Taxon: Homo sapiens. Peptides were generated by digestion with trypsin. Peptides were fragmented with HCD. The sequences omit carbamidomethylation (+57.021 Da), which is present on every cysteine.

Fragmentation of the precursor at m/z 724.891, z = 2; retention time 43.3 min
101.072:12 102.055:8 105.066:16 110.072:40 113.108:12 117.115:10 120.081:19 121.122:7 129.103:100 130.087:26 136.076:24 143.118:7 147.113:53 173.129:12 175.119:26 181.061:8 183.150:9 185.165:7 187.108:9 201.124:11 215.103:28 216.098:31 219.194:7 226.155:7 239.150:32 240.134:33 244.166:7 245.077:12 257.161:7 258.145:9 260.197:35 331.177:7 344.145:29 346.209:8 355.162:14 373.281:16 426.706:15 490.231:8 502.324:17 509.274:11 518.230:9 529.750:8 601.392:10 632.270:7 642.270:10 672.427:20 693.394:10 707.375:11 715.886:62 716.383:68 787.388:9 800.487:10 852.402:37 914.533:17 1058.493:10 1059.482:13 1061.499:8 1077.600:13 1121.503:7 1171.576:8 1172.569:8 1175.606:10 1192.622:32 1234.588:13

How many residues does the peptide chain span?
It has 12 residues.

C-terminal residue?
Lysine, symbol K.

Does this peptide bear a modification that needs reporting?
No reportable modification.

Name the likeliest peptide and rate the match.
QKDYNQAVEILK
Certainty: 99%

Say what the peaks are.
- 129.10: y1-H2O
- 716.38: precursor-NH3++
- 715.89: precursor-H2O++
- 147.11: y1
- 260.20: y2
- 240.13: b2-NH3
- 1192.62: y10
- 239.15: b2-H2O
- 130.09: y1-NH3
- 136.08: imm Y
- 672.43: y6
- 502.32: y4
- 914.53: y8
- 373.28: y3
- 355.16: b3-NH3
- 1077.60: y9
- 1059.48: b9-NH3
- 101.07: a1
- 601.39: y5
- 1058.49: b9-H2O
- 800.49: y7
- 1175.61: y10-NH3
- 518.23: b4-NH3
- 529.75: b9-H2O++
- 1172.57: b10-NH3
- 102.06: imm E
- 1171.58: b10-H2O
- 257.16: b2
- 632.27: b5-NH3

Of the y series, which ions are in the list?
y1, y2, y3, y4, y5, y6, y7, y8, y9 and y10.

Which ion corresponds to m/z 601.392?
The peak at m/z 601.392 comes from y5, that is, the last 5 residues (VEILK), charge 1+.

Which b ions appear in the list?
b2.